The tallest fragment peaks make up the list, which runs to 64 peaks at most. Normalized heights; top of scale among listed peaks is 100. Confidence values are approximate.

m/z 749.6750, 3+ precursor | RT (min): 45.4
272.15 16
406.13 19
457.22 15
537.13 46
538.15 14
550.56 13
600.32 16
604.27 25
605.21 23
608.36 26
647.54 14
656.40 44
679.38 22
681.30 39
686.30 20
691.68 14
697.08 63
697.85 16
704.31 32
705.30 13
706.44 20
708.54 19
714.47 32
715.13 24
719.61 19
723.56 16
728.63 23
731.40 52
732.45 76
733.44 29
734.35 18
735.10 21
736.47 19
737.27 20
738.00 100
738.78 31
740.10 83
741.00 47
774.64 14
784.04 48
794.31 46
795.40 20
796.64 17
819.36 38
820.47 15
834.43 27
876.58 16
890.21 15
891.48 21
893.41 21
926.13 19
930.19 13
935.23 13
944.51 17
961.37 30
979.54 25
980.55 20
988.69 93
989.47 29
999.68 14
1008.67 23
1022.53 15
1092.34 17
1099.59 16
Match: (cam)-SSFSNTPNSGYTQSQFNAPR
Estimated probability: 0.65
Fragment annotation:
m/z 272.15: y2
m/z 457.22: y4
m/z 600.32: b11^2
m/z 604.27: y5
m/z 681.30: b6
m/z 715.13: b13^2
m/z 732.45: y6
m/z 733.44: y6 isotope
m/z 784.04: y14^2
m/z 819.36: y7
m/z 820.47: y7 isotope
m/z 834.43: y15^2
m/z 891.48: y16^2
m/z 935.23: y17^2
m/z 961.37: b9-H2O
m/z 979.54: b9 or b18-H2O^2
m/z 988.69: b18^2
m/z 1008.67: y18^2

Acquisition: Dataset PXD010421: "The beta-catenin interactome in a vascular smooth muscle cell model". Sampled organism(s): Rattus norvegicus. Recorded for this sample: strain: A10 (ATCC CRL-1476); material: aortic vascular smooth muscle cells; medium: high glucose DMEM with 10% fetal bovine serum; treatment: rabbit serum control pull-down; extract: immunoprecipitate eluate. The proteins were cleaved with trypsin. How were the spectra acquired? On LTQ Orbitrap Elite, using CID. Low-resolution MS/MS; allow 0.5 m/z on fragment masses.